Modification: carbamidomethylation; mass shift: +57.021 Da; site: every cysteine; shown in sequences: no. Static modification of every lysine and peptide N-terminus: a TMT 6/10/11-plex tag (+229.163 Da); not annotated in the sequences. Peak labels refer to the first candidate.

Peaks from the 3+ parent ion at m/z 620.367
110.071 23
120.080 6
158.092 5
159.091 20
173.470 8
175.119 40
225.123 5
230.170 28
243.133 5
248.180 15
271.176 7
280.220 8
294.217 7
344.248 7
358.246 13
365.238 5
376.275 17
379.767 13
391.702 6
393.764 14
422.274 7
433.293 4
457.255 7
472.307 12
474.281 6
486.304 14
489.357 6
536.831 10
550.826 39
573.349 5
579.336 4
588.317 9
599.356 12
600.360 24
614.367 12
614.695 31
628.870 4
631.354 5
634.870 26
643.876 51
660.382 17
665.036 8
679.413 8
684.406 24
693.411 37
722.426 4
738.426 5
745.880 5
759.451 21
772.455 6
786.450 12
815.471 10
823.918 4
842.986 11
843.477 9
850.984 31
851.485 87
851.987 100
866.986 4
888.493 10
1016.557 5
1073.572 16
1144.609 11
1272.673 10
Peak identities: 158.092: y1-NH3+ | 159.091: imm. W | 175.119: y1+ | 230.170: tag ion | 271.176: y2-NH3+ | 294.217: b1++ | 358.246: b2++ | 393.764: b3++ | 422.274: b4++ | 457.255: y3-NH3+ | 474.281: y3+ | 486.304: b5++ | 550.826: b6++ | 573.349: y4+ | 600.360: b7++ | 614.367: p-H2O+++ | 614.695: p-NH3+++ | 634.870: b8-H2O++ | 643.876: b8++ | 660.382: y5+ | 684.406: b9-H2O++ | 693.411: b9++ | 759.451: y6+ | 786.450: b10++ | 842.986: b11++ | 888.493: y7+ | 1016.557: y8+ | 1073.572: y9+ | 1144.609: y10+ | 1272.673: y11+
Call: KQAGQEVSVWLR
P(correct): 99%
Next best: n/a
Backbone bonds with an ion: 11 of 11; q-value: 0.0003; Protein: Threonine synthase (CTHT_0002020, G0RZ80); Organism: Chaetomium thermophilum; Precursor neutral mass: 1858.079 Da; Order not fixed by the main ion series: none

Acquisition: Sample: Thermochaetoides thermophila. Conditions of this sample: strain: CGMCC 3.17990; material: mycelium; medium: CCM medium; time: 3 days growth; temperature: 30, 50 and 55 °C mixed in one TMT set; fraction: 4. Digest: trypsin. Peptides were fragmented with HCD and the spectra were recorded on Q Exactive Plus.